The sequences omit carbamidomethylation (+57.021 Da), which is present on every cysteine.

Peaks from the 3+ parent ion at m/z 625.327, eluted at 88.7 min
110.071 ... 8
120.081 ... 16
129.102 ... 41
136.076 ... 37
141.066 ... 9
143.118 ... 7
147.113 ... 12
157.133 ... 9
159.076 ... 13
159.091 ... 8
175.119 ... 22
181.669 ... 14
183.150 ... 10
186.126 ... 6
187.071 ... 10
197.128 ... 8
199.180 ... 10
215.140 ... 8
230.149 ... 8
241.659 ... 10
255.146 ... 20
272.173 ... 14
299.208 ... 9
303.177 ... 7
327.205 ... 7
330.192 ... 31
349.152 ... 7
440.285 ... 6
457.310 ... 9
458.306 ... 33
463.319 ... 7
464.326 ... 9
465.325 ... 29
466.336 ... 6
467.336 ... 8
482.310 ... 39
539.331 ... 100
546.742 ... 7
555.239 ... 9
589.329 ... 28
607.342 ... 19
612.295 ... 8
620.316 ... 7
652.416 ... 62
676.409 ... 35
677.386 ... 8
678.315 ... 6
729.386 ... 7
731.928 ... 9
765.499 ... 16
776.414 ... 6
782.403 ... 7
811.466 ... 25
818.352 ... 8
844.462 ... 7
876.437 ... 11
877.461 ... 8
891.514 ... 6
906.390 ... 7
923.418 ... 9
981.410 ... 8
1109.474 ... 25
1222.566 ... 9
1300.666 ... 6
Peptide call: GEGTTKEDYQILGPLPR
Match confidence: very high
Modifications: none | Chemical formula: C82H132N22O28 | Theoretical neutral mass: 1872.9581 Da | Intensity explained: 43% | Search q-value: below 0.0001 | Source protein: Alanine--tRNA ligase (alaS, P9WFW7) | Location: 209-225 | Taxon: Mycobacterium tuberculosis | Neutral mass: 1872.959 Da
Fragment matches:
| m/z | ion |
|---|---|
| 539.331 | y5 |
| 652.416 | y6 |
| 482.310 | y4 |
| 136.076 | imm(Y) |
| 1109.474 | b10 |
| 175.119 | y1 |
| 255.146 | y2-NH3 |
| 765.499 | y7 |
| 272.173 | y2 |
| 159.076 | a2 |
| 187.071 | b2 |
| 241.659 | y4++ |
| 1222.566 | b11 |
| 555.239 | b10++ |
| 230.149 | int(TK) |
| 818.352 | b8 |
| 981.410 | b9 |
| 844.462 | y15++ |

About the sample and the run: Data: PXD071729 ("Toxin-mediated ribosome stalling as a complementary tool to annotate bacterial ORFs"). The sample was obtained from Mycobacterium tuberculosis H37Rv. The proteins were cleaved with trypsin. Instrument of acquisition: Orbitrap Eclipse.